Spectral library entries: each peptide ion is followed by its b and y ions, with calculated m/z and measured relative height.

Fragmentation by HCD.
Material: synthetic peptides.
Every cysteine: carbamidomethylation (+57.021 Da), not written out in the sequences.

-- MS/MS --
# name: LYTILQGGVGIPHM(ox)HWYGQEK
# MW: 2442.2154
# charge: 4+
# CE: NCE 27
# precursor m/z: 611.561
m/z (Th)|I|annotation
147.113|1|y1
276.155|2|y2
277.155|30|b2
378.202|18|b3
405.693|2|y6²⁺
443.533|12|y10³⁺
461.235|5|y4
491.286|11|b4
500.235|3|y12³⁺
533.258|2|y13³⁺
547.740|1|y8²⁺
552.265|2|y14³⁺
571.272|8|y15³⁺
604.370|6|b5
607.315|14|b16³⁺
613.958|8|y16³⁺
616.269|5|y9²⁺
624.299|6|y5
651.653|23|y17³⁺
664.796|100|y10²⁺
689.347|4|y18³⁺
721.338|5|y11²⁺
723.030|9|y19³⁺
723.363|14|b19³⁺
732.429|1|b6
749.848|54|y12²⁺
766.377|1|b20³⁺
777.384|2|y20³⁺
799.383|9|y13²⁺
810.378|4|y6
827.893|16|y14²⁺
846.472|3|b8
856.404|77|y15²⁺
920.433|17|y16²⁺
947.437|3|y7
976.975|29|y17²⁺
1002.562|2|b10
1033.517|1|y18²⁺
1094.472|1|y8
1328.584|6|y10

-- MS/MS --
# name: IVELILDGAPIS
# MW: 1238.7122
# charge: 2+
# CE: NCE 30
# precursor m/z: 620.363
m/z (Th)|I|annotation
106.050|20|y1
213.160|23|b2
219.134|6|y2
316.187|100|y3
342.202|37|b3
387.224|3|y4
455.286|40|b4
559.272|3|y6
568.370|24|b5
672.356|8|y7
681.455|5|b6
796.482|4|b7
853.503|21|b8
924.540|29|b9

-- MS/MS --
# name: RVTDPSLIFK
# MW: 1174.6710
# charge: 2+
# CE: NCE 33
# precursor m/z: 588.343
m/z (Th)|I|annotation
147.113|31|y1
256.177|1|b2
285.156|1|b5²⁺
294.181|67|y2
328.672|2|b6²⁺
357.224|1|b3
385.214|2|b7²⁺
407.265|11|y3
441.756|2|b8²⁺
472.251|100|b4
515.290|1|b9²⁺
520.349|2|y4
569.304|1|b5
607.381|1|y5
656.336|29|b6
704.434|27|y6
769.420|83|b7
819.461|1|y7
882.504|54|b8
920.509|1|y8
1019.577|1|y9
1029.573|12|b9

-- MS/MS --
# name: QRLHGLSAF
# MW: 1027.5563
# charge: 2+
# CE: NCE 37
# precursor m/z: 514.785
m/z (Th)|I|annotation
166.086|100|y1
237.123|20|y2
268.159|6|b4²⁺
285.167|5|b2
296.669|34|b5²⁺
353.211|9|b6²⁺
396.727|11|b7²⁺
535.310|9|b4
592.331|25|b5
705.415|8|b6

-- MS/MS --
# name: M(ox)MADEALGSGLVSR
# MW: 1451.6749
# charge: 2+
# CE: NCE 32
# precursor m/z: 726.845
m/z (Th)|I|annotation
175.119|9|y1
262.151|13|y2
279.083|49|b2
350.120|35|b3
361.219|8|y3
465.147|15|b4
474.303|3|y4
531.325|13|y5
594.190|7|b5
618.357|16|y6
665.227|6|b6
675.378|100|y7
778.311|2|b7
788.462|61|y8
859.500|51|y9
988.542|34|y10
1103.569|48|y11
1174.606|62|y12
1305.647|6|y13

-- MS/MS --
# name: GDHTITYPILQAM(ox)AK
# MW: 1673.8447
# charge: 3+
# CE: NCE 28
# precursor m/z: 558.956
m/z (Th)|I|annotation
147.113|14|y1
218.150|5|y2
339.186|14|y6²⁺
365.185|8|y3
394.682|8|b7²⁺
411.162|5|b4
436.222|26|y4
443.209|48|b8²⁺
444.255|68|y8²⁺
499.751|6|b9²⁺
524.246|7|b5
525.786|5|y9²⁺
556.293|3|b10²⁺
564.281|46|y5
620.322|3|b11²⁺
625.294|19|b6
677.365|100|y6
683.376|11|y12²⁺
751.905|4|y13²⁺
788.357|45|b7
790.449|18|y7
887.502|21|y8
998.494|14|b9

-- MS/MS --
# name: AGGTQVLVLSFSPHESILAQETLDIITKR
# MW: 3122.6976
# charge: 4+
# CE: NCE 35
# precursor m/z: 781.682
m/z (Th)|I|annotation
129.066|25|b2
175.119|60|y1
186.087|27|b3
249.157|11|y6³⁺
287.135|53|b4
303.214|10|y2
315.719|12|y5²⁺
373.232|14|y6²⁺
404.262|39|y3
415.194|33|b5
429.774|13|y7²⁺
480.298|20|y8²⁺
514.262|35|b6
517.346|59|y4
544.819|10|y9²⁺
608.848|12|y10²⁺
623.014|16|y16³⁺
627.346|26|b7
630.430|62|y5
644.367|13|y11²⁺
655.365|30|y17³⁺
684.376|9|y18³⁺
700.909|9|y12²⁺
726.414|11|b8
733.399|11|y19³⁺
745.457|100|y6
762.409|22|y20³⁺
800.104|35|y21³⁺
800.967|9|y14²⁺
833.127|8|y22³⁺
858.541|53|y7
862.454|8|b17²⁺
934.018|14|y16²⁺
959.588|69|y8
982.544|58|y17²⁺
1026.060|22|y18²⁺
1088.631|43|y9
1099.594|19|y19²⁺
1143.110|44|y20²⁺
1199.652|48|y21²⁺
1216.690|24|y10
1249.187|10|y22²⁺
1287.727|25|y11
1400.811|15|y12

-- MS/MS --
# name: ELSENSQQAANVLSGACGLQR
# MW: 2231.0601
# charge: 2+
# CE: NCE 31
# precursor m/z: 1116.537
m/z (Th)|I|annotation
175.119|21|y1
243.134|7|b2
303.178|16|y2
330.166|4|b3
416.262|5|y3
459.209|7|b4
473.283|22|y4
573.251|5|b5
633.314|34|y5
660.284|5|b6
704.351|13|y6
761.372|56|y7
788.342|8|b7
848.404|100|y8
916.401|4|b8
961.488|94|y9
987.438|8|b9
1058.475|4|b10
1060.557|34|y10
1172.518|3|b11
1174.600|58|y11
1245.637|66|y12
1271.586|5|b12
1316.674|64|y13
1444.733|31|y14
1572.791|11|y15
1659.823|11|y16
1773.866|4|y17

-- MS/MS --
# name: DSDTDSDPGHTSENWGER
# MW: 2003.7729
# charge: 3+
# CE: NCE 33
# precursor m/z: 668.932
m/z (Th)|I|annotation
175.119|4|y1
203.066|17|b2
274.135|1|y4²⁺
304.162|1|y2
318.093|8|b3
361.183|6|y3
419.141|8|b4
534.168|2|b5
547.262|4|y4
558.247|16|y9²⁺
586.758|5|y10²⁺
621.200|1|b6
635.284|100|y11²⁺
661.305|7|y5
692.797|5|y12²⁺
736.313|12|y13²⁺
790.348|4|y6
793.827|16|y14²⁺
844.351|12|y15²⁺
877.380|19|y7
901.864|10|y16²⁺
978.428|27|y8
1115.486|4|y9
1172.508|4|y10
1269.561|8|y11
1384.588|1|y12

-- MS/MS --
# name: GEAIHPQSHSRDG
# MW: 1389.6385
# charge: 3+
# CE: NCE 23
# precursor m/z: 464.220
m/z (Th)|I|annotation
187.071|27|b2
258.108|12|b3
286.133|2|y5²⁺
329.649|2|y6²⁺
371.193|2|b4
434.199|3|y4
442.204|34|y8²⁺
479.230|1|b9²⁺
508.251|4|b5
510.734|38|y9²⁺
567.276|17|y10²⁺
571.258|2|y5
602.794|100|y11²⁺
658.290|3|y6
658.311|3|b12²⁺
667.316|1|y12²⁺
786.349|2|y7
883.402|14|y8

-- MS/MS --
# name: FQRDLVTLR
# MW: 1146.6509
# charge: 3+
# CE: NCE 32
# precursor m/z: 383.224
m/z (Th)|I|annotation
175.119|52|y1
195.129|1|y3²⁺
216.621|2|b3²⁺
244.663|1|y4²⁺
274.135|24|b4²⁺
276.134|3|b2
288.203|20|y2
330.677|1|b5²⁺
389.251|100|y3
432.235|4|b3
436.769|15|y7²⁺
488.319|28|y4
500.799|43|y8²⁺
547.262|51|b4
601.403|6|y5
660.346|24|b5
716.430|4|y6
759.415|1|b6
860.462|1|b7